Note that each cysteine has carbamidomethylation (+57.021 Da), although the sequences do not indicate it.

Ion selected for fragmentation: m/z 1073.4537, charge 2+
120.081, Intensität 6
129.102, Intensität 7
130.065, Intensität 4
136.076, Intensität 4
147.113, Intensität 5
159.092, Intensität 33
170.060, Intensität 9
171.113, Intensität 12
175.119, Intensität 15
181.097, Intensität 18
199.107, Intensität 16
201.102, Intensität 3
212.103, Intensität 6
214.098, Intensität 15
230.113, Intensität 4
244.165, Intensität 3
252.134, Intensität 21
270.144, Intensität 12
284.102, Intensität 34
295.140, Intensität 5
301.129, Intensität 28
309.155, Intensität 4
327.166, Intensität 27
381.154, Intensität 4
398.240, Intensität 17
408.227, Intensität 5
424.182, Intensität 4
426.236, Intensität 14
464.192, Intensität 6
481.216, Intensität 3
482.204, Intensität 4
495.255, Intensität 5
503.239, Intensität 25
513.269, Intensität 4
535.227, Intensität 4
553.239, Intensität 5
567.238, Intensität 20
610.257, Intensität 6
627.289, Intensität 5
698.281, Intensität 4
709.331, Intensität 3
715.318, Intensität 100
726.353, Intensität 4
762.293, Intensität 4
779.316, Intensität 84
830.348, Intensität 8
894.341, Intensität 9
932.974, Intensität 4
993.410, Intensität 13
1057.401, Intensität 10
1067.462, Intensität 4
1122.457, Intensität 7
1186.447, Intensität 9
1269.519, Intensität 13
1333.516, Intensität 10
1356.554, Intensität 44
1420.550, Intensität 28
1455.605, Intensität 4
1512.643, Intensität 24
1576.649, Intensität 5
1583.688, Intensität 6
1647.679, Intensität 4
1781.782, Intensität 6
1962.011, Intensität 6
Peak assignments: 120.081 = imm(F), 136.076 = imm(Y), 159.092 = imm(W), 171.113 = int. PT-CO, 175.119 = y1, 181.097 = int. PT-H2O, 199.107 = int. PT, 212.103 = int. NP, 230.113 = int. TAG, 252.134 = int. PTA-H2O, 270.144 = int. PTA, 284.102 = b2-NH3, 301.129 = b2, 327.166 = int. PTAG, 381.154 = b3-NH3, 426.236 = int. PTAGV, 481.216 = b4-H2O, 482.204 = b4-NH3, 503.239 = y4-CH4SO, 513.269 = int. PTAGVS, 553.239 = b5-NH3, 567.238 = y4, 610.257 = b6-NH3, 627.289 = b6, 709.331 = b7-NH3, 715.318 = y6-CH4SO, 726.353 = b7, 762.293 = y6-NH3, 779.316 = y6, 830.348 = y7-CH4SO, 894.341 = y7, 993.410 = y8-CH4SO, 1057.401 = y8, 1122.457 = y9-CH4SO, 1186.447 = y9, 1269.519 = y10-CH4SO, 1333.516 = y10, 1356.554 = y11-CH4SO, 1420.550 = y11, 1455.605 = y12-CH4SO, 1512.643 = y13-CH4SO, 1576.649 = y13, 1583.688 = y14-CH4SO, 1647.679 = y14, 1781.782 = y16-CH4SO
Candidate: WNPTAGVSFEYDPDNM[Oxidation]MR 50% / WNPTAGVSFEYDPDNMM[Oxidation]R 45%
These differ only in where the modification sits.

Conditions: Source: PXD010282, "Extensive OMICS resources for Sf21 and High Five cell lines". Organisms in this study: Spodoptera frugiperda and Trichoplusia ni. Conditions of this sample: strain: Sf21; material: cells; extract: tryptic peptides, high pH reversed-phase prefractionated; method: MaxQuant Andromeda peak list, HCD FTMS. The proteins underwent trypsin digestion. These are deconvoluted peaks, so an ion of higher charge, the precursor included, can appear at its 1+ m/z.